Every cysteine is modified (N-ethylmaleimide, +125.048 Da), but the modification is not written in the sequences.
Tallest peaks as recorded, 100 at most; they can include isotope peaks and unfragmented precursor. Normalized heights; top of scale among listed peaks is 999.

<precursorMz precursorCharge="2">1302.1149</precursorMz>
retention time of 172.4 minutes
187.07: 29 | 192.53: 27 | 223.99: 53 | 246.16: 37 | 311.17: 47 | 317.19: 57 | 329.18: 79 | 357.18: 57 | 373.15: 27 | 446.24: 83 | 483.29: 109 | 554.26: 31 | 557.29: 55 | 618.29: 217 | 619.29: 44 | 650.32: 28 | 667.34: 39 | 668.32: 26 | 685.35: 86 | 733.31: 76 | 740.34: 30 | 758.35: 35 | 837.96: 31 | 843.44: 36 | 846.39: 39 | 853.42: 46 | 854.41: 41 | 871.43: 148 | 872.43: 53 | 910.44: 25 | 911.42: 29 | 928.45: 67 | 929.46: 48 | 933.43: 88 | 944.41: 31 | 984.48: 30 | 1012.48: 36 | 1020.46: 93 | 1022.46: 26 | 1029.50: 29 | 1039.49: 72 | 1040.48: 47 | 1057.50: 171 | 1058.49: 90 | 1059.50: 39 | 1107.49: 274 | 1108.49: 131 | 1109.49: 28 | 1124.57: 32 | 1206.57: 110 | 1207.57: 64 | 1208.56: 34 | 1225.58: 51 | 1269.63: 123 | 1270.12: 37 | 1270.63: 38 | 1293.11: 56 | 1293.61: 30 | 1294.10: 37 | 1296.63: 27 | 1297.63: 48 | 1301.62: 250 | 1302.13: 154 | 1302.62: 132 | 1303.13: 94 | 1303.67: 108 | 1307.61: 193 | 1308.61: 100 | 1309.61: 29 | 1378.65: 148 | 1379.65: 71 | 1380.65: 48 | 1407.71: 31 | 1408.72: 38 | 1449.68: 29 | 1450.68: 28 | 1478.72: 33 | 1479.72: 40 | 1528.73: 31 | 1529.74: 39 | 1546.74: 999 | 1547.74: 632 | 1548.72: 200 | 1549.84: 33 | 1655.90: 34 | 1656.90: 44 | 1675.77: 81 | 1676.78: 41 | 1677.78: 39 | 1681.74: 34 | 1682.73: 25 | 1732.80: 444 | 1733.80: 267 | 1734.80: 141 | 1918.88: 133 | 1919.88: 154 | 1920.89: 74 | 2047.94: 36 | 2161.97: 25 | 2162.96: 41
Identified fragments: 246.16 -> y(2) | 317.19 -> y(3) | 446.24 -> y(4) | 618.29 -> y(6) | 733.31 -> y(7) | 846.39 -> y(8) | 933.43 -> y(9) | 1020.46 -> y(10) | 1107.49 -> y(11) | 1206.57 -> y(12) | 1307.61 -> y(13) | 1378.65 -> y(14) | 1449.68 -> y(15) | 1546.74 -> y(16) | 1675.77 -> y(17) | 1732.80 -> y(18) | 1918.88 -> y(19) | 2161.97 -> y(21) | 329.18 -> b(3) | 557.29 -> b(5) | 685.35 -> b(6) | 871.43 -> b(7) | 928.45 -> b(8) | 1057.50 -> b(9) | 1225.58 -> b(11) | 1296.63 -> b(12) | 1528.73 -> y(16)-H2O | 311.17 -> b(3)-H2O | 667.34 -> b(6)-H2O | 668.32 -> b(6)-NH3 | 853.42 -> b(7)-H2O | 854.41 -> b(7)-NH3 | 910.44 -> b(8)-H2O | 911.42 -> b(8)-NH3 | 1039.49 -> b(9)-H2O | 1478.72 -> b(14)-H2O | 1479.72 -> b(14)-NH3 | 843.44 -> a(7) | 1029.50 -> a(9) | 1293.11 -> prec-H2O 2+ | 187.07 -> int. GE | 357.18 -> int. QLD | 373.15 -> int. WGE | 619.29 -> y(6) iso1 | 872.43 -> b(7) iso1 | 929.46 -> b(8) iso1 | 1058.49 -> b(9) iso1 | 1059.50 -> b(9) iso2 | 1108.49 -> y(11) iso1 | 1109.49 -> y(11) iso2 | 1207.57 -> y(12) iso1 | 1208.56 -> y(12) iso2 | 1293.61 -> prec-H2O 2+ iso1 | 1294.10 -> prec-H2O 2+ iso2 | 1308.61 -> y(13) iso1 | 1309.61 -> y(13) iso2 | 1379.65 -> y(14) iso1 | 1380.65 -> y(14) iso2 | 1450.68 -> y(15) iso1 | 1529.74 -> y(16)-H2O iso1 | 1547.74 -> y(16) iso1 | 1676.78 -> y(17) iso1 | 1677.78 -> y(17) iso2 | 1733.80 -> y(18) iso1 | 1734.80 -> y(18) iso2 | 1919.88 -> y(19) iso1 | 1920.89 -> y(19) iso2 | 2162.96 -> y(21) iso1
Sequence: LSQLDQWGEPAATVSSSLDGDEAAR, probability 99%
PTMs: none
Mass error: +0.2 ppm
Matched intensity: 77%
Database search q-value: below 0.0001

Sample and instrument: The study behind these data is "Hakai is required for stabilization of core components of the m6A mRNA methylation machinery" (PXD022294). Species sampled: Drosophila melanogaster. Digestion of the proteins employed trypsin. Instrument = Q Exactive Plus; fragmentation = HCD.